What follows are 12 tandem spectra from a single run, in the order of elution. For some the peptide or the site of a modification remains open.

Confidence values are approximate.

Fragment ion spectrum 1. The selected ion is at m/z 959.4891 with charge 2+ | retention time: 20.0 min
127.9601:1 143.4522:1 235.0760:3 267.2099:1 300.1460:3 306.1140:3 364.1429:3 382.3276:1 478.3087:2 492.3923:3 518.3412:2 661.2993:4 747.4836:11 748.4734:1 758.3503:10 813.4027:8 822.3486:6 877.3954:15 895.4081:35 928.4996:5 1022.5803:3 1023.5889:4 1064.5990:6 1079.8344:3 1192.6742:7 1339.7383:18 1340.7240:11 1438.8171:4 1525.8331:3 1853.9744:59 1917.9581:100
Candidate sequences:
1) M[Oxidation]SASSVFQTTDTKSKRK: almost certain
Precursor error: +0.6 ppm
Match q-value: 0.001
Precursor neutral mass: 1916.964 Da
Assignments:
127.9601 1 none
143.4522 1 none
235.0760 3 b2
267.2099 1 none
300.1460 3 none
306.1140 3 b3
364.1429 3 none
382.3276 1 none
478.3087 2 none
492.3923 3 none
518.3412 2 y4
661.2993 4 none
747.4836 11 y6
748.4734 1 none
758.3503 10 none
813.4027 8 none
822.3486 6 none
877.3954 15 none
895.4081 35 none
928.4996 5 none
1022.5803 3 none
1023.5889 4 none
1064.5990 6 y9
1079.8344 3 none
1192.6742 7 y10
1339.7383 18 y11
1340.7240 11 none
1438.8171 4 y12
1525.8331 3 y13
1853.9744 59 none
1917.9581 100 none

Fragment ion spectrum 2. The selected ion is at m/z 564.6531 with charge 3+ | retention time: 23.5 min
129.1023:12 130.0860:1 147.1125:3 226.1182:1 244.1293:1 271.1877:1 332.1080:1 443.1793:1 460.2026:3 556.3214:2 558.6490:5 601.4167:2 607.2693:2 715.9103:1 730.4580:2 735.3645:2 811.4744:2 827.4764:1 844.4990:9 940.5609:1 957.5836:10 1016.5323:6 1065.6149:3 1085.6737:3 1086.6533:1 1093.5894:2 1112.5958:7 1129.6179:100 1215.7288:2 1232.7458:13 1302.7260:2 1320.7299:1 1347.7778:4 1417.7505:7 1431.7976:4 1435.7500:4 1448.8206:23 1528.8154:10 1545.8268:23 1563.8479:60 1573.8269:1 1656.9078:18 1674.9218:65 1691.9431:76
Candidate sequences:
1) KDTDFKLNELRGKK: almost certain
Precursor error: +0.5 ppm
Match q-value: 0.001
Precursor neutral mass: 1690.937 Da
Assignments:
129.1023 12 y1-H2O
130.0860 1 y1-NH3
147.1125 3 y1
226.1182 1 b2-H2O
244.1293 1 b2
271.1877 1 none
332.1080 1 internal-DTD
443.1793 1 b4-NH3
460.2026 3 b4
556.3214 2 none
558.6490 5 prec-H2O^3
601.4167 2 y5
607.2693 2 b5
715.9103 1 y12-H2O^2
730.4580 2 y6
735.3645 2 b6
811.4744 2 none
827.4764 1 y7-NH3
844.4990 9 y7
940.5609 1 y8-NH3
957.5836 10 y8
1016.5323 6 none
1065.6149 3 none
1085.6737 3 y9
1086.6533 1 none
1093.5894 2 none
1112.5958 7 none
1129.6179 100 none
1215.7288 2 y10-NH3
1232.7458 13 y10
1302.7260 2 none
1320.7299 1 none
1347.7778 4 y11
1417.7505 7 b12
1431.7976 4 y12-NH3
1435.7500 4 none
1448.8206 23 y12
1528.8154 10 b13-NH3
1545.8268 23 b13
1563.8479 60 y13
1573.8269 1 none
1656.9078 18 none
1674.9218 65 none
1691.9431 76 prec

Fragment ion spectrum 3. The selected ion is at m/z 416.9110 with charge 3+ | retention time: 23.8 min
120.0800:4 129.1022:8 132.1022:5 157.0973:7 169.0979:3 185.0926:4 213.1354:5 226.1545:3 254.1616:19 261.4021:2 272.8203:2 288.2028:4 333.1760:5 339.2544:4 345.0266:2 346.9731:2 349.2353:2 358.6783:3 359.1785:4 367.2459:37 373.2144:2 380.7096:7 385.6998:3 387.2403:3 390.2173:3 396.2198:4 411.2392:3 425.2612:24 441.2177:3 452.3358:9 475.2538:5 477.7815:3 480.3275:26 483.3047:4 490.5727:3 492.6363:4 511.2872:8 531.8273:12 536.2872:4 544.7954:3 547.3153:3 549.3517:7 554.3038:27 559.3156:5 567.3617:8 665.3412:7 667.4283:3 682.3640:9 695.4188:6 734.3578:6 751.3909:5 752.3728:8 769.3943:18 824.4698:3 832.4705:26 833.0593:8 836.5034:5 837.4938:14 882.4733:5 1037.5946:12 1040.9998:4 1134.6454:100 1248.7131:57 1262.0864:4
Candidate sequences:
1) RPILSQEHRL: almost certain
Precursor error: +1.1 ppm
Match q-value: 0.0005
Precursor neutral mass: 1247.711 Da
Assignments:
120.0800 4 none
129.1022 8 none
132.1022 5 y1
157.0973 7 none
169.0979 3 none
185.0926 4 none
213.1354 5 y3^2
226.1545 3 none
254.1616 19 b2
261.4021 2 none
272.8203 2 none
288.2028 4 y2
333.1760 5 y5-NH3^2
339.2544 4 a3
345.0266 2 none
346.9731 2 none
349.2353 2 b3-H2O
358.6783 3 none
359.1785 4 none
367.2459 37 b3
373.2144 2 none
380.7096 7 none
385.6998 3 none
387.2403 3 none
390.2173 3 none
396.2198 4 none
411.2392 3 prec-NH3^3
425.2612 24 y3
441.2177 3 none
452.3358 9 a4
475.2538 5 none
477.7815 3 none
480.3275 26 b4
483.3047 4 none
490.5727 3 none
492.6363 4 none
511.2872 8 none
531.8273 12 none
536.2872 4 y4-H2O
544.7954 3 none
547.3153 3 none
549.3517 7 b5-H2O
554.3038 27 y4
559.3156 5 b9^2
567.3617 8 b5
665.3412 7 y5-NH3
667.4283 3 a6
682.3640 9 y5
695.4188 6 b6
734.3578 6 none
751.3909 5 y6-H2O
752.3728 8 y6-NH3
769.3943 18 y6
824.4698 3 b7
832.4705 26 none
833.0593 8 none
836.5034 5 none
837.4938 14 none
882.4733 5 y7
1037.5946 12 none
1040.9998 4 none
1134.6454 100 none
1248.7131 57 prec
1262.0864 4 none

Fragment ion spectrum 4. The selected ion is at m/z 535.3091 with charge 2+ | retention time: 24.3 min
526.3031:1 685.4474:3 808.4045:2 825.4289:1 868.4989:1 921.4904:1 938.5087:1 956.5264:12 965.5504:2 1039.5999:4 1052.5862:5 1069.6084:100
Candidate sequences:
1) SPAERRQLL: highly likely
Precursor error: -0.3 ppm
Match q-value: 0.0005
Precursor neutral mass: 1068.604 Da
Assignments:
526.3031 1 prec-H2O^2
685.4474 3 y5
808.4045 2 b7-NH3
825.4289 1 b7
868.4989 1 y7-NH3
921.4904 1 b8-NH3
938.5087 1 b8
956.5264 12 none
965.5504 2 y8-NH3
1039.5999 4 none
1052.5862 5 none
1069.6084 100 prec

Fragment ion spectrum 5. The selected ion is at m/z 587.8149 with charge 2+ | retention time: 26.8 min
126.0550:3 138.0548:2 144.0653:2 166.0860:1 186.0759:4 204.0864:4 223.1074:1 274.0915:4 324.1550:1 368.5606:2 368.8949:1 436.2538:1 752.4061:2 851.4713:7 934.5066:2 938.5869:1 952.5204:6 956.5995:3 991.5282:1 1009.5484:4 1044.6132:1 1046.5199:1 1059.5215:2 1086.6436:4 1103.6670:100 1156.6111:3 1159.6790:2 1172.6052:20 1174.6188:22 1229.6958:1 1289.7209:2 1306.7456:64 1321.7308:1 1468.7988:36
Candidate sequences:
1) KPRSPGEVTGF: highly likely
Precursor error: +0.9 ppm
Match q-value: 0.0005
Precursor neutral mass: 1173.615 Da
Assignments:
126.0550 3 none
138.0548 2 none
144.0653 2 none
166.0860 1 y1
186.0759 4 none
204.0864 4 none
223.1074 1 y2
274.0915 4 none
324.1550 1 y3
368.5606 2 none
368.8949 1 none
436.2538 1 none
752.4061 2 b7
851.4713 7 b8
934.5066 2 b9-H2O
938.5869 1 none
952.5204 6 b9
956.5995 3 none
991.5282 1 b10-H2O
1009.5484 4 b10
1044.6132 1 none
1046.5199 1 y10
1059.5215 2 none
1086.6436 4 none
1103.6670 100 none
1156.6111 3 none
1159.6790 2 none
1172.6052 20 none
1174.6188 22 prec
1229.6958 1 none
1289.7209 2 none
1306.7456 64 none
1321.7308 1 none
1468.7988 36 none

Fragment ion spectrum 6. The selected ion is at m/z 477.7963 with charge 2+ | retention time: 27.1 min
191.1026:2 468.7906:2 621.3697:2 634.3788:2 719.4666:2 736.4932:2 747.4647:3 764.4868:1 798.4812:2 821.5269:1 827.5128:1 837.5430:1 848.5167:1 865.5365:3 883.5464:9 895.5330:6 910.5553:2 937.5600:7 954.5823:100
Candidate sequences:
1) RPRIAGITA: highly likely
Precursor error: +1.0 ppm
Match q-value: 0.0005
Precursor neutral mass: 953.578 Da
Assignments:
191.1026 2 y2
468.7906 2 prec-H2O^2
621.3697 2 none
634.3788 2 b6-NH3
719.4666 2 none
736.4932 2 a7
747.4647 3 b7-NH3
764.4868 1 b7
798.4812 2 y8
821.5269 1 none
827.5128 1 none
837.5430 1 a8
848.5167 1 b8-NH3
865.5365 3 b8
883.5464 9 none
895.5330 6 none
910.5553 2 none
937.5600 7 none
954.5823 100 prec

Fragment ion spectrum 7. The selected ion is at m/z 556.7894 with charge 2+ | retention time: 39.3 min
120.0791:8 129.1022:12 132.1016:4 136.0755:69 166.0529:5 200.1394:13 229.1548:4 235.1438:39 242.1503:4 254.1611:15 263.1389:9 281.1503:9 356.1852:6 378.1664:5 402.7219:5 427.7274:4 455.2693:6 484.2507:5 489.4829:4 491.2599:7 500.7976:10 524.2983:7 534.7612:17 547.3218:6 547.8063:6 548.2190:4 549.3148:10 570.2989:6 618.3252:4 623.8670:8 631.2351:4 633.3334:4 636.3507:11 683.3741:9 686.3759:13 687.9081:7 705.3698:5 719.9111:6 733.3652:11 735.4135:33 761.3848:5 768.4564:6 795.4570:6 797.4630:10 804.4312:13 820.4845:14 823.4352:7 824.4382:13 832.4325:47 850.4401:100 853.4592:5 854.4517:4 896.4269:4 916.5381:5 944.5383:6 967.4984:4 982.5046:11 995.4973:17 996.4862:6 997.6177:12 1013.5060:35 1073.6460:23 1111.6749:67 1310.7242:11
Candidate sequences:
1) VYDVRQAYV: almost certain
Precursor error: -1.8 ppm
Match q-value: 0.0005
Precursor neutral mass: 1111.564 Da
Assignments:
120.0791 8 none
129.1022 12 none
132.1016 4 none
136.0755 69 imm Y
166.0529 5 none
200.1394 13 none
229.1548 4 none
235.1438 39 a2
242.1503 4 none
254.1611 15 none
263.1389 9 b2
281.1503 9 y2
356.1852 6 none
378.1664 5 b3
402.7219 5 none
427.7274 4 none
455.2693 6 internal-VRQA
484.2507 5 none
489.4829 4 none
491.2599 7 none
500.7976 10 none
524.2983 7 none
534.7612 17 none
547.3218 6 none
547.8063 6 none
548.2190 4 none
549.3148 10 none
570.2989 6 none
618.3252 4 none
623.8670 8 none
631.2351 4 none
633.3334 4 b5
636.3507 11 y5
683.3741 9 none
686.3759 13 none
687.9081 7 none
705.3698 5 none
719.9111 6 none
733.3652 11 none
735.4135 33 y6
761.3848 5 b6
768.4564 6 none
795.4570 6 none
797.4630 10 none
804.4312 13 none
820.4845 14 none
823.4352 7 none
824.4382 13 none
832.4325 47 b7
850.4401 100 y7
853.4592 5 none
854.4517 4 none
896.4269 4 none
916.5381 5 none
944.5383 6 none
967.4984 4 a8
982.5046 11 none
995.4973 17 b8
996.4862 6 y8-NH3
997.6177 12 none
1013.5060 35 y8
1073.6460 23 none
1111.6749 67 none
1310.7242 11 none

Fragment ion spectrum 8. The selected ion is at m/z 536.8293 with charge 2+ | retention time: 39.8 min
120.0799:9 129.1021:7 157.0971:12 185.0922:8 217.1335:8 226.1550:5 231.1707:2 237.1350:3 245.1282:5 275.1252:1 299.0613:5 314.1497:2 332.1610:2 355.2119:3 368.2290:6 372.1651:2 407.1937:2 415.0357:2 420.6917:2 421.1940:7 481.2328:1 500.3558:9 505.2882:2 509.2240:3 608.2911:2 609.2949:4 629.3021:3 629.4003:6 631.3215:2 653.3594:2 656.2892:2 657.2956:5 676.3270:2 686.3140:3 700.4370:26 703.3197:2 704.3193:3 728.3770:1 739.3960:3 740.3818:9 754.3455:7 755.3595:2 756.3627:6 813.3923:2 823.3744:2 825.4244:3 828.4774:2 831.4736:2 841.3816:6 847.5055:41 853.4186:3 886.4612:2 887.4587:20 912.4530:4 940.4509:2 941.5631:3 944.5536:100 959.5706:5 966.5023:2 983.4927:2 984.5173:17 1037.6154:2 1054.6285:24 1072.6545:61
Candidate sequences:
1) KPFAEVRIL: almost certain
Precursor error: -0.0 ppm
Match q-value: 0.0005
Precursor neutral mass: 1071.644 Da
Assignments:
120.0799 9 imm F
129.1021 7 none
157.0971 12 none
185.0922 8 none
217.1335 8 internal-PF-CO
226.1550 5 b2
231.1707 2 none
237.1350 3 none
245.1282 5 internal-PF
275.1252 1 none
299.0613 5 none
314.1497 2 none
332.1610 2 none
355.2119 3 b3-H2O
368.2290 6 none
372.1651 2 none
407.1937 2 none
415.0357 2 none
420.6917 2 none
421.1940 7 none
481.2328 1 none
500.3558 9 y4
505.2882 2 none
509.2240 3 none
608.2911 2 none
609.2949 4 none
629.3021 3 none
629.4003 6 y5
631.3215 2 none
653.3594 2 none
656.2892 2 none
657.2956 5 none
676.3270 2 none
686.3140 3 none
700.4370 26 y6
703.3197 2 none
704.3193 3 none
728.3770 1 none
739.3960 3 none
740.3818 9 none
754.3455 7 none
755.3595 2 none
756.3627 6 none
813.3923 2 none
823.3744 2 none
825.4244 3 none
828.4774 2 b7
831.4736 2 none
841.3816 6 none
847.5055 41 y7
853.4186 3 none
886.4612 2 none
887.4587 20 none
912.4530 4 none
940.4509 2 none
941.5631 3 b8
944.5536 100 y8
959.5706 5 none
966.5023 2 none
983.4927 2 none
984.5173 17 none
1037.6154 2 none
1054.6285 24 none
1072.6545 61 prec
Probably co-isolated: SPFSFHHVL, 2+, precursor 535.77. Ions: b2 185.09, y2 231.17, b3 332.16, y3 368.23, y4 505.29, b6 703.32, y7 886.46

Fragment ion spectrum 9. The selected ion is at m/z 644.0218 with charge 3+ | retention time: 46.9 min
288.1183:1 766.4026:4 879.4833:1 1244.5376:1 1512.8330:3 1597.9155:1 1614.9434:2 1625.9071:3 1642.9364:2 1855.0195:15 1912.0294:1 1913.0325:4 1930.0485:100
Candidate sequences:
1) REEIVRYLRSVQLPDG: about even
Precursor neutral mass: 1929.044 Da
Assignments:
288.1183 1 y3
766.4026 4 none
879.4833 1 none
1244.5376 1 none
1512.8330 3 b12-NH3
1597.9155 1 none
1614.9434 2 a13
1625.9071 3 b13-NH3
1642.9364 2 b13
1855.0195 15 b15
1912.0294 1 none
1913.0325 4 none
1930.0485 100 prec

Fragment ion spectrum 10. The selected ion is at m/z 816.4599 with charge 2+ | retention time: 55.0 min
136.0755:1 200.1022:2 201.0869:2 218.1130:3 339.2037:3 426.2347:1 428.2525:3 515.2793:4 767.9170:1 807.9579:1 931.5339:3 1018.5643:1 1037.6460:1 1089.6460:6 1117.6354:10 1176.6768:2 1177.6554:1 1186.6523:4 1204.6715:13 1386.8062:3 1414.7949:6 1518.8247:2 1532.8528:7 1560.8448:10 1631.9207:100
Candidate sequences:
1) AYQSVRILSVSPIQA: highly likely
Precursor error: +0.6 ppm
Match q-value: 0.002
Precursor neutral mass: 1630.905 Da
Assignments:
136.0755 1 imm Y
200.1022 2 y2-H2O
201.0869 2 y2-NH3
218.1130 3 y2
339.2037 3 internal-PIQ
426.2347 1 internal-SPIQ
428.2525 3 y4
515.2793 4 y5
767.9170 1 none
807.9579 1 prec-NH3^2
931.5339 3 b8
1018.5643 1 b9
1037.6460 1 none
1089.6460 6 a10
1117.6354 10 b10
1176.6768 2 a11
1177.6554 1 none
1186.6523 4 b11-H2O
1204.6715 13 b11
1386.8062 3 a13
1414.7949 6 b13
1518.8247 2 none
1532.8528 7 none
1560.8448 10 y14
1631.9207 100 none

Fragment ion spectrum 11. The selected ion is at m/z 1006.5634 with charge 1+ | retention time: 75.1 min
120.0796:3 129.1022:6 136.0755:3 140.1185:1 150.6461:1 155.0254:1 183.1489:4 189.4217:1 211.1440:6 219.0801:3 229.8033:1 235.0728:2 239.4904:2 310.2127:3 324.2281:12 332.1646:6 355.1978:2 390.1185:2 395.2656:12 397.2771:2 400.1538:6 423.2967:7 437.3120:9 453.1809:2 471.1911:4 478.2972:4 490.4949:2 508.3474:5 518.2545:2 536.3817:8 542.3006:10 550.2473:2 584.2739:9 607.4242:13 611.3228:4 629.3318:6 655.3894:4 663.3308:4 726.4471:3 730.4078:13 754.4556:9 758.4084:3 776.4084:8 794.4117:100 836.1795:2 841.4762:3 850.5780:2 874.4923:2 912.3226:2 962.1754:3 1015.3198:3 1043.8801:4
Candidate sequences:
1) LVPLLAM[Oxidation]SF: almost certain
Precursor error: -0.8 ppm
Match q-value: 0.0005
Precursor neutral mass: 1005.556 Da
Assignments:
120.0796 3 imm F
129.1022 6 none
136.0755 3 none
140.1185 1 none
150.6461 1 none
155.0254 1 none
183.1489 4 internal-PL-CO
189.4217 1 none
211.1440 6 internal-PL
219.0801 3 internal-AM[Oxidation]
229.8033 1 none
235.0728 2 internal-M[Oxidation]S
239.4904 2 none
310.2127 3 b3
324.2281 12 internal-PLL
332.1646 6 internal-LAM[Oxidation]
355.1978 2 none
390.1185 2 none
395.2656 12 internal-PLLA
397.2771 2 none
400.1538 6 y3
423.2967 7 b4
437.3120 9 none
453.1809 2 y4-H2O
471.1911 4 y4
478.2972 4 none
490.4949 2 none
508.3474 5 none
518.2545 2 none
536.3817 8 b5
542.3006 10 internal-PLLAM[Oxidation]
550.2473 2 none
584.2739 9 y5
607.4242 13 b6
611.3228 4 none
629.3318 6 internal-PLLAM[Oxidation]S
655.3894 4 none
663.3308 4 none
726.4471 3 none
730.4078 13 none
754.4556 9 b7
758.4084 3 none
776.4084 8 y7-H2O
794.4117 100 y7
836.1795 2 none
841.4762 3 none
850.5780 2 none
874.4923 2 none
912.3226 2 none
962.1754 3 none
1015.3198 3 none
1043.8801 4 none

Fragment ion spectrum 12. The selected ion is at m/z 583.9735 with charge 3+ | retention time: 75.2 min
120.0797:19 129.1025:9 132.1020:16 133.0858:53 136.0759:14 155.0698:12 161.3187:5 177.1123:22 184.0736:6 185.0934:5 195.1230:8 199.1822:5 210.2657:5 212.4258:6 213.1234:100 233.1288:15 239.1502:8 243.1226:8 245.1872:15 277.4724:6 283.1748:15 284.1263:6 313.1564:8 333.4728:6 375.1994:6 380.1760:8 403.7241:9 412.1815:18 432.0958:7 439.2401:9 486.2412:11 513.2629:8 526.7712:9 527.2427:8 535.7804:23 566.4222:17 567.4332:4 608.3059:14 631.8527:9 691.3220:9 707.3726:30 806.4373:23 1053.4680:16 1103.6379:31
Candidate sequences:
1) DPAQPVVVAADTLPYPP: highly likely
Precursor error: +0.1 ppm
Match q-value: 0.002
Precursor neutral mass: 1748.899 Da
Assignments:
120.0797 19 none
129.1025 9 none
132.1020 16 none
133.0858 53 none
136.0759 14 imm Y
155.0698 12 none
161.3187 5 none
177.1123 22 none
184.0736 6 none
185.0934 5 a2
195.1230 8 none
199.1822 5 none
210.2657 5 none
212.4258 6 none
213.1234 100 y2
233.1288 15 none
239.1502 8 none
243.1226 8 none
245.1872 15 none
277.4724 6 none
283.1748 15 none
284.1263 6 b3
313.1564 8 none
333.4728 6 none
375.1994 6 none
380.1760 8 none
403.7241 9 none
412.1815 18 b4
432.0958 7 none
439.2401 9 none
486.2412 11 none
513.2629 8 none
526.7712 9 none
527.2427 8 none
535.7804 23 none
566.4222 17 none
567.4332 4 none
608.3059 14 b6
631.8527 9 none
691.3220 9 none
707.3726 30 b7
806.4373 23 b8
1053.4680 16 none
1103.6379 31 none

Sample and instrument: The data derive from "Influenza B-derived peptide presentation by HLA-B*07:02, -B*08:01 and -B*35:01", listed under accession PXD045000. Sample organism: Homo sapiens. Recorded for this sample: strain: C1R.B*07:02; material: B-lymphoblastoid cells; genotype: transfected with HLA-B*07:02; treatment: uninfected; extract: HLA class I peptides immunopurified with W6/32 antibody; fraction: pool 3. Peptides analyzed as is, no protease digest. Data were collected on Q Exactive.